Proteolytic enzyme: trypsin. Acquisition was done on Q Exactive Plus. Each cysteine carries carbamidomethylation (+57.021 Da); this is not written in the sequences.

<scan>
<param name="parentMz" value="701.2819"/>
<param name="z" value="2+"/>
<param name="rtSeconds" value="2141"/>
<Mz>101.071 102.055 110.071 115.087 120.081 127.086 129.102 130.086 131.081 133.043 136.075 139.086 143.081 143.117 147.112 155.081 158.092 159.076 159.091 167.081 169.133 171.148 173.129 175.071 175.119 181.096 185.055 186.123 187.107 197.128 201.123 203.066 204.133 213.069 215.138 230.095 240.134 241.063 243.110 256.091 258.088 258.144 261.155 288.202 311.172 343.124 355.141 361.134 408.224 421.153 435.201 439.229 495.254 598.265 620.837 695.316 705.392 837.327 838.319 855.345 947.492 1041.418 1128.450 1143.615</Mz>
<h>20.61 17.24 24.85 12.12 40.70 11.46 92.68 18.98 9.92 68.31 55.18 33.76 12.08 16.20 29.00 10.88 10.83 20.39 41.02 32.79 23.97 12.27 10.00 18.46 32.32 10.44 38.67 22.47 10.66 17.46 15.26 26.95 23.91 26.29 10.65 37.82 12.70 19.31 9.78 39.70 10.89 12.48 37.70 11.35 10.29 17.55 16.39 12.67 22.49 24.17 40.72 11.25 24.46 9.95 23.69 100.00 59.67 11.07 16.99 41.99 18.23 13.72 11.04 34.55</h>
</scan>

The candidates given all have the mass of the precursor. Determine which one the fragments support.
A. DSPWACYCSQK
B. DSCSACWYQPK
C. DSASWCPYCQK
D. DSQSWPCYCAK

C; DSASWCPYCQK.

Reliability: secure, 99%
Peaks accounted for:
mz,ion
147.112,y1
435.201,y3
598.265,y4
695.316,y5
855.345,y6
1041.418,y7
1128.450,y8
203.066,b2
361.134,b4
129.102,y1-H2O
130.086,y1-NH3
258.144,y2-NH3
838.319,y6-NH3
185.055,b2-H2O
256.091,b3-H2O
343.124,b4-H2O
175.071,a2
421.153,int CPY
101.071,imm(Q)
133.043,imm(C(cam))
136.075,imm(Y)
159.091,imm(W)